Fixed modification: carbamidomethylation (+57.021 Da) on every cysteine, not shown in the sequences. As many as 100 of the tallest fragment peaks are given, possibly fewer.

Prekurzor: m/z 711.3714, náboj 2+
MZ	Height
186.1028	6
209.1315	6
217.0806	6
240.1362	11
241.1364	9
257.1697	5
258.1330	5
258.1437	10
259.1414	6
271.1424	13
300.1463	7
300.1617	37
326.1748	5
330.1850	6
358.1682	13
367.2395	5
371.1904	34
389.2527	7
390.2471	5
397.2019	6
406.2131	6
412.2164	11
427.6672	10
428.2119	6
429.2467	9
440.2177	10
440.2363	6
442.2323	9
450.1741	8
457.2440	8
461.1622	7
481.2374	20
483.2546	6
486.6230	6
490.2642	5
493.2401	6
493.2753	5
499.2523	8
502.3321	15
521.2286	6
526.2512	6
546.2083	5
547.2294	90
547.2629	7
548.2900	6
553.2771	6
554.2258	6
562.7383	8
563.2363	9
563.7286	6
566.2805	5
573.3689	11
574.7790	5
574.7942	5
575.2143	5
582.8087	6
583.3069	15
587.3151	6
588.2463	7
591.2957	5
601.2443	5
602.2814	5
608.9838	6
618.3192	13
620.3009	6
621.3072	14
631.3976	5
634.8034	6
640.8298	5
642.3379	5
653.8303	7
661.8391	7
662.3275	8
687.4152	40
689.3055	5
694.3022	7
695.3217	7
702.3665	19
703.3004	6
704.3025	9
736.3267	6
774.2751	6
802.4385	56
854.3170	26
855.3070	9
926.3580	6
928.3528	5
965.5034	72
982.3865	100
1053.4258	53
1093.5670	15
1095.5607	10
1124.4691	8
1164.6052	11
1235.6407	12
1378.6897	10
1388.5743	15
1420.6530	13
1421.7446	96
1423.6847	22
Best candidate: VSAAQYDGGALITR
Confidence: 0.99
Lower-ranked matches: nothing close
PTMs: none | Formula: C61H100N18O21 | Monoisotopic mass: 1420.7310 Da | Error: -2.0 ppm | Bond coverage: 10 of 13 | Residues whose order the peaks leave open: I12-R14
Fragment matches: {"240.1362": "b3-H2O", "258.1437": "b3", "259.1414": "y2-NH3", "271.1424": "int AAQ", "389.2527": "y3", "429.2467": "a5", "440.2177": "b5-NH3", "457.2440": "b5", "483.2546": "y9++", "502.3321": "y4", "573.3689": "y5", "582.8087": "y11++", "602.2814": "b6-H2O", "618.3192": "y12++", "620.3009": "b6", "661.8391": "y13++", "687.4152": "y7", "702.3665": "parent-H2O++", "802.4385": "y8", "965.5034": "y9", "1093.5670": "y10", "1164.6052": "y11", "1235.6407": "y12", "1421.7446": "parent"}
Likely also present: ADLAAGACFPCDR, 2+, precursor 712.30. Ions: b4 371.1904, b5 442.2323, y3 450.1741, b6 499.2523, y4 547.2294, y5 694.3022, y8 982.3865, y9 1053.4258

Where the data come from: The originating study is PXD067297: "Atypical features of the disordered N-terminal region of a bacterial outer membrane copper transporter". Taxon: Caulobacter vibrioides NA1000. Recorded for this sample: strain: NA1000; medium: PYE. Cleavage enzyme: trypsin. Analysis was carried out on timsTOF Pro.